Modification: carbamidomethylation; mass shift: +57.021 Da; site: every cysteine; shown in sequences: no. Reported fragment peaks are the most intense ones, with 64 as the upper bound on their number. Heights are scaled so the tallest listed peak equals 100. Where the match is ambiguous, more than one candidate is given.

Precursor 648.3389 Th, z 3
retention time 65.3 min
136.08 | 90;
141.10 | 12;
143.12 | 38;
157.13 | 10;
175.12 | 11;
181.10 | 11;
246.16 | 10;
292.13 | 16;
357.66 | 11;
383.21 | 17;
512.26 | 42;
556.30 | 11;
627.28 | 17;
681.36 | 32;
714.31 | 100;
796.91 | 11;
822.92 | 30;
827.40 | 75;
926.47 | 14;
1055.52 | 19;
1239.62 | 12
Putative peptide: GIYQK(+114.04)AIEVLSDEHAR, high, 99%
Mods: a diglycine remnant of ubiquitin on K5 | Formula: C84H135N25O28 | Precursor mass error: +2.1 ppm | Matched intensity: 84% | Backbone bonds with an ion: 10 of 15 | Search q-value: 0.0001 | Measured neutral mass: 1941.995 Da | Stretches of unproven order: G1-K5, A6-I7
Peaks accounted for:
y6+	714.31
imm. Y	136.08
y7+	827.40
y4+	512.26
a2+	143.12
y9+	1055.52
y3+	383.21
y5+	627.28
internal YQ	292.13
y8+	926.47
y11+	1239.62
internal K(+114.04)AIE	556.30
y6++	357.66
y1+	175.12
y13-NH3++	796.91
y2+	246.16

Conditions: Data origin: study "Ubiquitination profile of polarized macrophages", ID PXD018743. Sample origin: Mus musculus. The sample: material: macrophages; treatment: vehicle (PBS); extract: K-ε-GG ubiquitin remnant peptide enrichment. Cleaved with trypsin. Peptides were fragmented with HCD and the spectra were recorded on Q Exactive.